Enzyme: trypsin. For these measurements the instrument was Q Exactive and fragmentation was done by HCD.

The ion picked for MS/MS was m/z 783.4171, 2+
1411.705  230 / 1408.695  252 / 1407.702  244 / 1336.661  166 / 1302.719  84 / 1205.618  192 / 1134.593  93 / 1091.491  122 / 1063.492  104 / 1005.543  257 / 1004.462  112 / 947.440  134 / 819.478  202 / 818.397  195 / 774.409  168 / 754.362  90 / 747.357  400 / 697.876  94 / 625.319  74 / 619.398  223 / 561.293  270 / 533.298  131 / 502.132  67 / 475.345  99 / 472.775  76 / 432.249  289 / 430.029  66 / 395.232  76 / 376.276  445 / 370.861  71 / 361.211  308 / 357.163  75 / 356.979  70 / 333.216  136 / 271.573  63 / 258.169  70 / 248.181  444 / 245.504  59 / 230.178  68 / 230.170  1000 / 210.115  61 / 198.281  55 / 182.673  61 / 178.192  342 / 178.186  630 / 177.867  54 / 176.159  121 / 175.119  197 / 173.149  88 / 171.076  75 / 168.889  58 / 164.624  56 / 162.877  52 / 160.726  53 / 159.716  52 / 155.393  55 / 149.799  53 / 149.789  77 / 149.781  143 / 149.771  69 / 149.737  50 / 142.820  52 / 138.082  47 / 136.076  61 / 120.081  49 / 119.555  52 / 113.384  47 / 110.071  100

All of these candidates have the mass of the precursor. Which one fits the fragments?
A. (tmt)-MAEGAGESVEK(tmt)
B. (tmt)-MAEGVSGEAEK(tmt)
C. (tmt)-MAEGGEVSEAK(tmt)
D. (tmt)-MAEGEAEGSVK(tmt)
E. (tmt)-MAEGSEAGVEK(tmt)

D, (tmt)-MAEGEAEGSVK(tmt). b and y ions with a match: 7 for A, 7 for B, 7 for C, 15 for D and 7 for E.

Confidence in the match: 0.99
Fragment matches: 230.170 intact tag, 333.216 a1, 361.211 b1, 376.276 y1, 432.249 b2, 475.345 y2, 533.298 a3, 561.293 b3, 619.398 y4, 747.357 b5, 774.409 precursor-H2O++, 818.397 b6, 819.478 y6, 947.440 b7, 1004.462 b8, 1005.543 y8, 1063.492 a9, 1091.491 b9, 1134.593 y9, 1205.618 y10